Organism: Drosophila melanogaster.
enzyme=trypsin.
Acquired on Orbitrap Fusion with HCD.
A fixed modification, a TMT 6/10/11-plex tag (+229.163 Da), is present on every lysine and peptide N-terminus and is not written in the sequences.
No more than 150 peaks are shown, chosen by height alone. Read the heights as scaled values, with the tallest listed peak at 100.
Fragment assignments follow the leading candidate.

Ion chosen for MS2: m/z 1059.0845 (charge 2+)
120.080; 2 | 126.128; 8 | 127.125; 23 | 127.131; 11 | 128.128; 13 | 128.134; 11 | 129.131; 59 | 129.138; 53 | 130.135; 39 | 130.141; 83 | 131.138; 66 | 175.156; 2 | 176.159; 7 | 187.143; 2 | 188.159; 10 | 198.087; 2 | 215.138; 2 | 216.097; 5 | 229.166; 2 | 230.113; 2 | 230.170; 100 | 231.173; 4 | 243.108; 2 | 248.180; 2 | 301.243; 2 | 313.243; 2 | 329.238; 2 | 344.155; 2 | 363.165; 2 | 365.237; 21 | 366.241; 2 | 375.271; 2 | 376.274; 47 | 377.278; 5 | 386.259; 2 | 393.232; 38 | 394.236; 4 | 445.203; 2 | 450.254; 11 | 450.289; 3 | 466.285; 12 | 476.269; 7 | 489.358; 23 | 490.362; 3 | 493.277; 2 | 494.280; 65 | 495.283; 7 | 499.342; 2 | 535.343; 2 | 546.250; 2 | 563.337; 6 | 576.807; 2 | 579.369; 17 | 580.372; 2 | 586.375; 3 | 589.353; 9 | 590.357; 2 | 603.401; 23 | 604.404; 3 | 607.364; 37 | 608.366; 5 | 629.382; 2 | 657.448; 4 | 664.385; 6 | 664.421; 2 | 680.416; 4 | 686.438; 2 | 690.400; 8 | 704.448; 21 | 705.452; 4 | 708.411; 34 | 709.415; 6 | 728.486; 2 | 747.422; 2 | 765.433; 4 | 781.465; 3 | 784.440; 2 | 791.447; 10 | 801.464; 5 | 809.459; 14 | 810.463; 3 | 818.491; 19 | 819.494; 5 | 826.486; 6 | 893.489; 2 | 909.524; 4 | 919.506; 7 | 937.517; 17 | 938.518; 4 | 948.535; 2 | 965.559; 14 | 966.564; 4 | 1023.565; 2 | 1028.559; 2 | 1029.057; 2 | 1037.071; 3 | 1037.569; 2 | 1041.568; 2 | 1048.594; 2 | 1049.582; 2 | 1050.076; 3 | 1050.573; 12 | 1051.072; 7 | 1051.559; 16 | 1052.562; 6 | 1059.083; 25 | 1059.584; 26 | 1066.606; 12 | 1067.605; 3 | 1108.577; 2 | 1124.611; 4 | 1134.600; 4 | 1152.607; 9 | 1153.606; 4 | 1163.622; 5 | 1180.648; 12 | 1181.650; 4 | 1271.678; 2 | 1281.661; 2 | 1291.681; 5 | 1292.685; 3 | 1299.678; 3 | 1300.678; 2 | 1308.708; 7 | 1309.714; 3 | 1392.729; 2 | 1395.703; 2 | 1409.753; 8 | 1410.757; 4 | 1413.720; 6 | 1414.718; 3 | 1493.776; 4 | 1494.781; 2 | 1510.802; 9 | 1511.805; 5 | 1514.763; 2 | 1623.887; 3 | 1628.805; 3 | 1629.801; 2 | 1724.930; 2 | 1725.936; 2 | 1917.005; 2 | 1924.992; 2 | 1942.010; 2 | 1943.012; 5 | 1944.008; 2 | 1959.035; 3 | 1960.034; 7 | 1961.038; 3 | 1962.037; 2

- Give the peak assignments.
  120.080 imm. F; 126.128 reporter ion; 127.125 reporter ion; 127.131 reporter ion; 128.128 reporter ion; 128.134 reporter ion; 129.131 reporter ion; 129.138 reporter ion; 130.135 reporter ion; 130.141 reporter ion; 131.138 reporter ion; 187.143 internal TI-CO; 198.087 internal NT-H2O; 215.138 internal TI; 216.097 internal NT; 230.113 internal TQ; 230.170 whole tag; 231.173 whole tag M+1; 243.108 internal QN; 344.155 internal TQN; 363.165 internal NTF; 365.237 a1; 366.241 a1 M+1; 376.274 y1; 377.278 y1 M+1; 393.232 b1; 394.236 b1 M+1; 445.203 internal TTQN; 466.285 a2; 476.269 b2-H2O; 489.358 y2; 490.362 y2 M+1; 494.280 b2; 495.283 b2 M+1; 579.369 a3; 580.372 a3 M+1; 586.375 y3-NH3; 589.353 b3-H2O; 590.357 b3-H2O M+1; 603.401 y3; 604.404 y3 M+1; 607.364 b3; 608.366 b3 M+1; 680.416 a4; 686.438 y4-H2O; 690.400 b4-H2O; 704.448 y4; 705.452 y4 M+1; 708.411 b4; 709.415 b4 M+1; 781.465 a5; 791.447 b5-H2O; 801.464 y5-NH3; 809.459 b5; 810.463 b5 M+1; 818.491 y5; 819.494 y5 M+1; 909.524 a6; 919.506 b6-H2O; 937.517 b6; 938.518 b6 M+1; 948.535 y6-NH3; 965.559 y6; 966.564 y6 M+1; 1023.565 a7; 1048.594 y7-H2O; 1049.582 y7-NH3; 1050.076 precursor-H2O²⁺; 1050.573 precursor-NH3²⁺; 1051.072 precursor-NH3²⁺ M+1; 1051.559 b7; 1052.562 b7 M+1; 1059.083 precursor²⁺; 1059.584 precursor²⁺ M+1; 1066.606 y7; 1067.605 y7 M+1; 1124.611 a8; 1134.600 b8-H2O; 1152.607 b8; 1153.606 b8 M+1; 1163.622 y8-NH3; 1180.648 y8; 1181.650 y8 M+1; 1271.678 a9; 1281.661 b9-H2O; 1291.681 y9-NH3; 1292.685 y9-NH3 M+1; 1299.678 b9; 1300.678 b9 M+1; 1308.708 y9; 1309.714 y9 M+1; 1392.729 y10-NH3; 1395.703 b10-H2O; 1409.753 y10; 1410.757 y10 M+1; 1413.720 b10; 1414.718 b10 M+1; 1493.776 y11-NH3; 1494.781 y11-NH3 M+1; 1510.802 y11; 1511.805 y11 M+1; 1514.763 b11; 1623.887 y12; 1628.805 b12; 1629.801 b12 M+1; 1724.930 y13; 1725.936 y13 M+1

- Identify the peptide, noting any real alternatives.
  YTITTQNTFNTNLK
Est. probability: 99%

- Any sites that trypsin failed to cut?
  No site was missed.

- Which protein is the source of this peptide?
  GH09427p (CG6183, Q7JWE2), residues 174 to 187.

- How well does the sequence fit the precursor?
  The computed m/z is 1059.0858; the error is therefore -1.2 ppm.

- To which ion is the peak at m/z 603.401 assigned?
  The ion observed at m/z 603.401 is y3. It represents the last 3 residues (NLK), charge 1+.